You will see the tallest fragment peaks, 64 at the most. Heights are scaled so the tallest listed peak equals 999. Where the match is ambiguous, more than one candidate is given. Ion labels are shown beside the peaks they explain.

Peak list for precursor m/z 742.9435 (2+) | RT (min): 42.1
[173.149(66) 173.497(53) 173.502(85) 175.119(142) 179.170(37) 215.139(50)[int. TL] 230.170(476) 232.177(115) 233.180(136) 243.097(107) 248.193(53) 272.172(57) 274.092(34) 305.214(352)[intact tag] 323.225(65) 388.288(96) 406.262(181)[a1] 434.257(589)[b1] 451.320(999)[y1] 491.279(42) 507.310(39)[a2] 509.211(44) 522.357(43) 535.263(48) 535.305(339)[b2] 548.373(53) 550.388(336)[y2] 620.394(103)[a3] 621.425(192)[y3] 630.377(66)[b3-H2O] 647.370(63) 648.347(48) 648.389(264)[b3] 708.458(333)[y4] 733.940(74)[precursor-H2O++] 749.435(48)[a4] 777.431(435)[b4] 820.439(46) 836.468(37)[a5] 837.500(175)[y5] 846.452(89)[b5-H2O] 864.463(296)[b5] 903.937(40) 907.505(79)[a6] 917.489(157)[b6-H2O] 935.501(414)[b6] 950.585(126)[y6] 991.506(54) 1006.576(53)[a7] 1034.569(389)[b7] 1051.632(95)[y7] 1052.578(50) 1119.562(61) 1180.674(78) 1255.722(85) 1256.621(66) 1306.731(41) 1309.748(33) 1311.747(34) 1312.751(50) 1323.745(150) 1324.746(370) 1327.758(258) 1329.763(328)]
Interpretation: [+304.2071]-ETLESAVK[+304.2071] [99%]
Formula: C53[13C]14H115N11[15N]4O21 | Theoretical neutral mass: 1483.8743 Da | Precursor error: -1.2 ppm | Intensity explained: 64% | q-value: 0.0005 | Order not fixed by the main ion series: none

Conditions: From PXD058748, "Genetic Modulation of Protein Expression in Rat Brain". Derived from Rattus norvegicus. Sample details: material: whole brain. Protease: trypsin. Acquisition details: instrument Orbitrap Fusion, fragmentation HCD.